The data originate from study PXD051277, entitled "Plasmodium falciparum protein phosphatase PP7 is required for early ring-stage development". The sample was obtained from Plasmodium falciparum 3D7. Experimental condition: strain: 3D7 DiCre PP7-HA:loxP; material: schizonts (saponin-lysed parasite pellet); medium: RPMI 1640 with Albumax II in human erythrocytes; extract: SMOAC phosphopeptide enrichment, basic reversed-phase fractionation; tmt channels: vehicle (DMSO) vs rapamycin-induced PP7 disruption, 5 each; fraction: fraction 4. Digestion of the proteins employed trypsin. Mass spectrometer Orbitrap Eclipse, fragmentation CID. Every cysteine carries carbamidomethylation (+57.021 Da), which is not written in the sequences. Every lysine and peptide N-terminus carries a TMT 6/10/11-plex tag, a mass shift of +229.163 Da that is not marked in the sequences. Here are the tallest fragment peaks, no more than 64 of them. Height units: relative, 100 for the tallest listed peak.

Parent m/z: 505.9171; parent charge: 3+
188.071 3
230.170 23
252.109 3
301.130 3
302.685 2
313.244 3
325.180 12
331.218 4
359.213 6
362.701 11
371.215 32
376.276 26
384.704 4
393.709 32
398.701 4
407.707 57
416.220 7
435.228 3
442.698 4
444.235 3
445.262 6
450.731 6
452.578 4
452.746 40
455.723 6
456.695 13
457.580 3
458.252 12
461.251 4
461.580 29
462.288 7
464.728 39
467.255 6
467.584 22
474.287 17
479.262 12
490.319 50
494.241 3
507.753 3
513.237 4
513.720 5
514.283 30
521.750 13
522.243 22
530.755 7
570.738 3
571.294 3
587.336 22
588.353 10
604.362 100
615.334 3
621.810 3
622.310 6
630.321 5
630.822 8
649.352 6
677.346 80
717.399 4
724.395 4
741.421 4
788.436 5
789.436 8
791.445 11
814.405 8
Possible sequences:
1. TNS(ph)YHNNK (99%)
PTMs: phosphorylation on S3 | Molecular formula: C56[13C]8H101N16[15N]2O22P | Calculated monoisotopic mass: 1514.7285 Da | Precursor mass error: +0.7 ppm | Intensity explained: 65% | Cleavages seen: 7 of 7 | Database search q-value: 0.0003 | From protein: Uncharacterized protein (PF3D7_0921200, C0H548) | Residues: 1333-1340 | Taxon: Plasmodium falciparum | Neutral mass: 1514.729 Da | Residues whose order the peaks leave open: none
Annotated peaks:
* 376.276 = y1 +K
* 490.319 = y2 +N
* 604.362 = y3 +N
* 302.685 = y3^2
* 741.421 = y4 +H
* 371.215 = y4^2
* 452.746 = y5^2 +Y
* 331.218 = b1 +T
* 445.262 = b2 +N
* 456.695 = b5^2 +S(ph)YH
* 513.720 = b6^2 +N
* 570.738 = b7^2 +N
* 587.336 = y3-17
* 724.395 = y4-17
* 362.701 = y4-17^2
* 444.235 = y5-17^2
* 514.283 = b3-98
* 677.346 = b4-98
* 814.405 = b5-98
* 407.707 = b5-98^2
* 464.728 = b6-98^2
* 521.750 = b7-98^2
* 252.109 = internal HN
* 301.130 = internal YH
* 230.170 = intact tag